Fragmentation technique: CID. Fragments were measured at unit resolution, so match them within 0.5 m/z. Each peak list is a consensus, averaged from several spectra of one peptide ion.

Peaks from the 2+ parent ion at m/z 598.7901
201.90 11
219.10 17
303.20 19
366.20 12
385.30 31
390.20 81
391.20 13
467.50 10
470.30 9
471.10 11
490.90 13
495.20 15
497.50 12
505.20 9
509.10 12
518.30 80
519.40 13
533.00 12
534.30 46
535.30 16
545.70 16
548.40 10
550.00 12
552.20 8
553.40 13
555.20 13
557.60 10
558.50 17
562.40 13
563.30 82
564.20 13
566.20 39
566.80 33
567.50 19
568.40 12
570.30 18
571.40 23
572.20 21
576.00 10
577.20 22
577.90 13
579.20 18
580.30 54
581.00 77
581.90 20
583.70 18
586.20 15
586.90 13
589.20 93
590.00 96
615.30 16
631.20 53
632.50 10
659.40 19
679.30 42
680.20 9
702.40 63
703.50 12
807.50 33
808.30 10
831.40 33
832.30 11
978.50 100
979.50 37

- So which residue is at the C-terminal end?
  Arginine (R)

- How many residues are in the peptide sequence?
  10 residues long.

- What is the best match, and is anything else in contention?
  1. AM[Oxidation]FEALQSQR (99%)

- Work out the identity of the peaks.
  219.10 b2, 303.20 y2, 366.20 b3, 390.20 y3, 391.20 y3 M+1, 495.20 b4, 518.30 y4, 519.40 y4 M+1, 563.30 y9^2, 566.20 b5, 590.00 precursor-H2O^2, 631.20 y5, 679.30 b6, 680.20 b6 M+1, 702.40 y6, 703.50 y6 M+1, 807.50 b7, 831.40 y7, 832.30 y7 M+1, 978.50 y8, 979.50 y8 M+1

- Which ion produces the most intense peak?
  The peak at m/z 978.50 is assigned to y8, which represents the last 8 residues (FEALQSQR), charge 1+.

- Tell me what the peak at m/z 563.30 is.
  Identity of m/z 563.30: y9^2 - the last 9 residues (MFEALQSQR), charge 2+.